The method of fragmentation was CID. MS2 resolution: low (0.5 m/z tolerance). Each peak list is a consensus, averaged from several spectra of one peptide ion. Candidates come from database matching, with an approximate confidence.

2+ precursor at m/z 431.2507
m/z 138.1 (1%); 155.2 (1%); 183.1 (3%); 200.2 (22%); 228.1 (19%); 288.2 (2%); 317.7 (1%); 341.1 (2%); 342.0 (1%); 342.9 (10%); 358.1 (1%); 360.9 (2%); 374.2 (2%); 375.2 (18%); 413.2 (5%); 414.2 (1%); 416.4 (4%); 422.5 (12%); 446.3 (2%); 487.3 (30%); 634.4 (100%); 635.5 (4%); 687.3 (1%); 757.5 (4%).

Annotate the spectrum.
288.2 [y2 +LR]; 416.4 [y3 +Q]; 487.3 [y4 +A]; 634.4 [y5 +F]; 374.2 [y6 2+ +L]; 228.1 [b2 +NL]; 375.2 [b3 +F]; 446.3 [b4 +A]; 200.2 [a2]; 422.5 [p-H2O 2+]; 635.5 [y5 M+1]

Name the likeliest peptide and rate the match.
NLFAQLR (almost certain, 99%)

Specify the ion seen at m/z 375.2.
The ion at m/z 375.2 is b3, corresponding to the first 3 residues (NLF), charge 1+.